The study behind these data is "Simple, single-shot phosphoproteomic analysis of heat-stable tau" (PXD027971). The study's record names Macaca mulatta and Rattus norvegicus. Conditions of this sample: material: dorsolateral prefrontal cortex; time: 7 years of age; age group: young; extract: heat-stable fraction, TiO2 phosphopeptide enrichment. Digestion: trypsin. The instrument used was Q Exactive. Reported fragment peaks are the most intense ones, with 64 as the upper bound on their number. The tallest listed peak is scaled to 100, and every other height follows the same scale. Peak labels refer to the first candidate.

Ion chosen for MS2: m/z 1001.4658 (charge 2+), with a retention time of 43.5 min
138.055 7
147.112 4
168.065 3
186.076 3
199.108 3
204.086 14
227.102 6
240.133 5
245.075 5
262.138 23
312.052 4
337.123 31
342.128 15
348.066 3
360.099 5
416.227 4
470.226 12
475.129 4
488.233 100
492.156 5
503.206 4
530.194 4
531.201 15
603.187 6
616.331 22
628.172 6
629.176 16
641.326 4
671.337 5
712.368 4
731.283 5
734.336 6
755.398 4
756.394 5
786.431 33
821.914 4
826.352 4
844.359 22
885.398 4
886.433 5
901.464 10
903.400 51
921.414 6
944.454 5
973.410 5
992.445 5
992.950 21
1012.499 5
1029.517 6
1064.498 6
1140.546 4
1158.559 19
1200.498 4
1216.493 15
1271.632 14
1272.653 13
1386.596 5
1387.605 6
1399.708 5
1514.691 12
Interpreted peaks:
m/z 147.112: y(1)
m/z 262.138: y(2)
m/z 488.233: y(4)
m/z 616.331: y(5)
m/z 786.431: y(7)
m/z 901.464: y(8)
m/z 1029.517: y(9)
m/z 1158.559: y(10)
m/z 1271.632: y(11)
m/z 821.914: y(14)^2
m/z 886.433: y(15)^2
m/z 360.099: b(3)
m/z 475.129: b(4)
m/z 603.187: b(5)
m/z 731.283: b(6)
m/z 844.359: b(7)
m/z 973.410: b(8)
m/z 1216.493: b(10)
m/z 1386.596: b(12)
m/z 1514.691: b(13)
m/z 470.226: y(4)-H2O
m/z 1012.499: y(9)-NH3
m/z 1140.546: y(10)-H2O
m/z 755.398: y(13)-H2O^2
m/z 826.352: b(7)-H2O
m/z 992.950: p-NH3^2
m/z 199.108: int(PE-CO)
m/z 227.102: int(PE)
m/z 245.075: int(DE)
m/z 342.128: int(PED)
m/z 1387.605: b(12) isotope
Top hit: N[+0.9840]DEDQKIEQDGIKPEDK
Confidence: 0.98
Other candidates: nothing close
Formula: C82H132N22O36
Error: -0.2 ppm
Share of listed intensity explained: 62%
Order not fixed by the main ion series: N1-D2, G11-I12, P14-E15